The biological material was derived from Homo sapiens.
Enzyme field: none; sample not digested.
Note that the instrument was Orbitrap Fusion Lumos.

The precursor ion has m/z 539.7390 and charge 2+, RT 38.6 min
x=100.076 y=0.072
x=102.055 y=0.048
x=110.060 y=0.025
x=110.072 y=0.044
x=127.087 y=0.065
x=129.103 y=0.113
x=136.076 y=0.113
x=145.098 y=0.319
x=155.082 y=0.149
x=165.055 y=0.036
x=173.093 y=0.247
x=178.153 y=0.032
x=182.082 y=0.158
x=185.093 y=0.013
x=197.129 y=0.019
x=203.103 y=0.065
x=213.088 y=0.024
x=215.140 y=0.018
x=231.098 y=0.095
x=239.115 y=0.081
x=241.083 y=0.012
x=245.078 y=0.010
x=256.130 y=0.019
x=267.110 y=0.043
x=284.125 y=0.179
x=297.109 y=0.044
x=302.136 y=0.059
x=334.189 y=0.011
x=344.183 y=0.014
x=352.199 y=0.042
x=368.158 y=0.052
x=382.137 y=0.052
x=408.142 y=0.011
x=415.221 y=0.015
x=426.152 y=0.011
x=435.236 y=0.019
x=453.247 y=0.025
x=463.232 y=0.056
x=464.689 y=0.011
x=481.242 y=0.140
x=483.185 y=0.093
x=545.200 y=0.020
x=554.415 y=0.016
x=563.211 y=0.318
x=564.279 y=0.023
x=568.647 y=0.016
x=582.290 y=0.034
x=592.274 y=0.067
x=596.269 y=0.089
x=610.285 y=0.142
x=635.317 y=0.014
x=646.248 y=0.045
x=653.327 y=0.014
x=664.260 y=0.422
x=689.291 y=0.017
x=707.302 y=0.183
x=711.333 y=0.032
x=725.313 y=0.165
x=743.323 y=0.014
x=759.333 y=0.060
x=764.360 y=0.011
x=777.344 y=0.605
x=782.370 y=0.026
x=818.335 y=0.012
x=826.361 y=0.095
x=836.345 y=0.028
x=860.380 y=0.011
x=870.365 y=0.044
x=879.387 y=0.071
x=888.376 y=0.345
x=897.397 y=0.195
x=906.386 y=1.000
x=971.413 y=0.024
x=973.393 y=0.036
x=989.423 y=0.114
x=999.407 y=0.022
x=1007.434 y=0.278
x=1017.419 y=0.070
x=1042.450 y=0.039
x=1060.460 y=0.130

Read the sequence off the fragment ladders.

The precursor has m/z 539.7390 and charge 2+, which gives a neutral mass of 1077.463 Da.

y series, C-terminal residue first, counted from water plus a proton (19.018):
y1 182.082: +163.064 = Y
y2 297.109: +115.027 = D
y3 426.152: +129.043 = E
y4 563.211: +137.059 = H
y5 664.260: +101.049 = T
y6 777.344: +113.084 = L/I
y7 906.386: +129.042 = E
y8 1007.434: +101.048 = T
What remains between the final y ion and the whole peptide (MH+)? 71.04 = A

Start at 1.007 (a proton) and follow the b series from the N-terminus:
b2 173.093: +172.086 = a gap consistent with A + T
b3 302.136: +129.043 = E
b4 415.221: +113.085 = L/I
b6 653.327: +238.106 = a gap consistent with H + T
b7 782.370: +129.043 = E
b8 897.397: +115.027 = D
The last b ion falls 163.06 short of MH+ minus water, which corresponds to Y

The matching peptide is ATELTHEDY; 1077.461 Da is its calculated mass. Note that the steps do not separate L from I.

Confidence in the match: firm
What each peak is: 182.082 y1, 297.109 y2, 426.152 y3, 563.211 y4, 664.260 y5, 777.344 y6, 906.386 y7, 1007.434 y8, 173.093 b2, 302.136 b3, 415.221 b4, 653.327 b6, 782.370 b7, 897.397 b8, 408.142 y3-H2O, 545.200 y4-H2O, 646.248 y5-H2O, 759.333 y6-H2O, 888.376 y7-H2O, 989.423 y8-H2O, 155.082 b2-H2O, 284.125 b3-H2O, 635.317 b6-H2O, 764.360 b7-H2O, 879.387 b8-H2O, 145.098 a2, 197.129 internal LT-H2O, 203.103 internal TE-CO, 213.088 internal TE-H2O, 215.140 internal LT, 231.098 internal TE, 239.115 internal TH, 245.078 internal ED, 267.110 internal HE, 334.189 internal LTH-H2O, 344.183 internal TEL, 352.199 internal LTH, 368.158 internal THE, 382.137 internal HED, 481.242 internal ELTH, 483.185 internal THED, 102.055 imm(E), 110.072 imm(H), 136.076 imm(Y)